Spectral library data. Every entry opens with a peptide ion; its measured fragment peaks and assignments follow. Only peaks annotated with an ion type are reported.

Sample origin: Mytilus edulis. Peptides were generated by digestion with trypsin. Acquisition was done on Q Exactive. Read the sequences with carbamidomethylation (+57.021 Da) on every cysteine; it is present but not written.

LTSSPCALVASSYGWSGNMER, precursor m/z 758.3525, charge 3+
Peak: 159.091 / 25 [imm(W)]
Peak: 175.118 / 48 [y1+]
Peak: 187.145 / 8 [a2+]
Peak: 197.128 / 11 [b2-H2O+]
Peak: 215.139 / 22 [b2+]
Peak: 304.160 / 17 [y2+]
Peak: 329.126 / 8 [internal PCA]
Peak: 442.211 / 19 [internal PCAL]
Peak: 549.246 / 8 [y4+]
Peak: 606.266 / 41 [y5+]
Peak: 693.295 / 74 [y6+]
Peak: 812.404 / 22 [b8-H2O+]
Peak: 929.473 / 9 [b9+]
Peak: 936.389 / 100 [y8+]
Peak: 1099.460 / 20 [y9+]
Peak: 1186.502 / 11 [y10+]
Peak: 1273.522 / 10 [y11+]
ID confidence: 99%